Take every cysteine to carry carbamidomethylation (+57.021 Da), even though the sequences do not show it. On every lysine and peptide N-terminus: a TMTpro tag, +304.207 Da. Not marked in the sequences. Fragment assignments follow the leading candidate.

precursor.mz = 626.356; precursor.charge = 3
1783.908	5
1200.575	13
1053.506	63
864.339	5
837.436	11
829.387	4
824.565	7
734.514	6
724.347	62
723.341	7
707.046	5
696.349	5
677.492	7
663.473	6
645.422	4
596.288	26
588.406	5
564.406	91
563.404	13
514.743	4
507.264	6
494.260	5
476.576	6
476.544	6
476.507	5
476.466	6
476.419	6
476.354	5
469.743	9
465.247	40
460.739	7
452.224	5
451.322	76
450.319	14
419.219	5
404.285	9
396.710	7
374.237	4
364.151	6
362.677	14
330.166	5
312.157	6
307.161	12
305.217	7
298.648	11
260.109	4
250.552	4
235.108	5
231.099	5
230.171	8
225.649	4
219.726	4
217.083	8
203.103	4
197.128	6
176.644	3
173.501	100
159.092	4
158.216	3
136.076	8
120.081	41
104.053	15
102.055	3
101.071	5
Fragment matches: y1 +K at 451.322 | y2 +L at 564.406 | y3 +I at 677.492 | y4 +F at 824.565 | b1 +C at 465.247 | b2 +M at 596.288 | b3 +Q at 724.347 | b4 +L at 837.436 | b6 +TD at 1053.506 | b7 +F at 1200.575 | a3 at 696.349 | TD internal at 217.083 | MQ internal at 260.109 | LTD-18 internal at 312.157 | LTD internal at 330.166 | TDF internal at 364.151 | immonium Q at 101.071 | immonium M at 104.053 | immonium F at 120.081 | tag ion at 305.217
Possible peptides: {"CMQLTDFILK": "very high"}
Modifications: only the fixed ones
Formula: C72[13C]14H143N15[15N]4O22S2
Calculated mass: 1876.0448 Da
Intensity explained: 57%
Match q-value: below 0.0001
Observed mass: 1876.046 Da
Order not shown by the fragments: T5-D6

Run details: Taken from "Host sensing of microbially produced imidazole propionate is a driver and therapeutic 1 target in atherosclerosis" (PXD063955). Taxon: Mus musculus. The proteins had been digested by trypsin. Instrument = Orbitrap Fusion; fragmentation = HCD.